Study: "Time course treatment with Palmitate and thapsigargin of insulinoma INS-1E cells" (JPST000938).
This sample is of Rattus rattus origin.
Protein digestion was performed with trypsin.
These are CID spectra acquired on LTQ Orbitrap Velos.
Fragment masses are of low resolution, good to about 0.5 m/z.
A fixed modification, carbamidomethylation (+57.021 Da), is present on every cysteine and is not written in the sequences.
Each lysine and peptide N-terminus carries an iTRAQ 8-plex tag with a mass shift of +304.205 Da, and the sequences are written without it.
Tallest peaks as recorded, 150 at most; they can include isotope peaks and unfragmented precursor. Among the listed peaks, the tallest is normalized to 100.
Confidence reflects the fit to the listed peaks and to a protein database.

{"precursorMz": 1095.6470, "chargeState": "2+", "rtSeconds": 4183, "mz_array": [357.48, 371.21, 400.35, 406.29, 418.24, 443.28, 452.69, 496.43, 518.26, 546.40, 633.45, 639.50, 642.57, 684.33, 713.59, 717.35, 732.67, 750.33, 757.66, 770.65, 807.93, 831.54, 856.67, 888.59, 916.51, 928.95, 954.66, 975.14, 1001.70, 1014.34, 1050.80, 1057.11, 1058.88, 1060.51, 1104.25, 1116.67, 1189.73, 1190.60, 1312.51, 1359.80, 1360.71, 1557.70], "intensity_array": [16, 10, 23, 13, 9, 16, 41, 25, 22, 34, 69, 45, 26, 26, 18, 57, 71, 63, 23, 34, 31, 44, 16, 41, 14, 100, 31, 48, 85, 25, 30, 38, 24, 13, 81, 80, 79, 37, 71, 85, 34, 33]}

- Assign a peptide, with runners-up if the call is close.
  LGASVVGIDPVAENIK (confidence 0.99)

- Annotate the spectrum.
  1189.73,y(8)
1359.80,y(10)
418.24,b(1)
546.40,b(3)
633.45,b(4)
732.67,b(5)
831.54,b(6)
888.59,b(7)
1001.70,b(8)
1116.67,b(9)
518.26,a(3)
1190.60,y(8) 13C
1360.71,y(10) 13C

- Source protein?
  Ubiquinone biosynthesis O-methyltransferase, mitochondrial (Coq3, Q63159, Rattus norvegicus), residues 167 to 182.

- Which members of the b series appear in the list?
  b1, b3, b4, b5, b6, b7, b8 and b9.

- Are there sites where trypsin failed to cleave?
  It has none.

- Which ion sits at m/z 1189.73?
  The annotation at m/z 1189.73 is y(8), which stands for the last 8 residues (DPVAENIK), charge 1+.